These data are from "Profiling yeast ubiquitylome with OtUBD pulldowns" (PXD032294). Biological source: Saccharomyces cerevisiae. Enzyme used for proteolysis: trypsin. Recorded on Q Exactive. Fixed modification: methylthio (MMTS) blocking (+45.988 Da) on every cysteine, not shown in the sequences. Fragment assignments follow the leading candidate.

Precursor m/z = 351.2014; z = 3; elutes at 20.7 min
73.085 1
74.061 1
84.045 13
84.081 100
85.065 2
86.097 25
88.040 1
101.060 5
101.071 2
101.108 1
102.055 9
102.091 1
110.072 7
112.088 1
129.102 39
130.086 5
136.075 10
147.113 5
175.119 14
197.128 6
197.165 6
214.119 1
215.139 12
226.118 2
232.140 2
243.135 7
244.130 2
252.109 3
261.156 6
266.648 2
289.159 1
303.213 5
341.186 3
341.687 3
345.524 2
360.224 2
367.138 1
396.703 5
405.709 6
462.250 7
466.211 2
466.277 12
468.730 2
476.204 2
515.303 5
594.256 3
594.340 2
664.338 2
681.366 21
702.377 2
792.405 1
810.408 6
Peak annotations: 84.081: immonium K-NH3 | 86.097: immonium L/I | 681.366: y5 | 175.119: y1 | 84.045: immonium E-H2O | 466.277: y3 | 136.075: immonium Y | 102.055: immonium E | 462.250: y7^2+ | 405.709: y6^2+ | 810.408: y6 | 396.703: y6-H2O^2+ | 303.213: y2 | 341.186: y5^2+ | 664.338: y5-NH3 | 101.071: immonium Q | 345.524: precursor-NH3^3+ | 594.340: y4 | 792.405: y6-H2O | 101.108: a1 | 289.159: y4-NH3^2+ | 112.088: immonium R-NH3
Likeliest peptide: KLESQYKR - 99%
Modified residues: none
Molecular formula: C46H78N14O14
Calculated mass: 1050.5822 Da
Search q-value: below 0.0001
Protein: E3 ubiquitin-protein ligase listerin (RKR1, Q04781)
Location: 1166-1173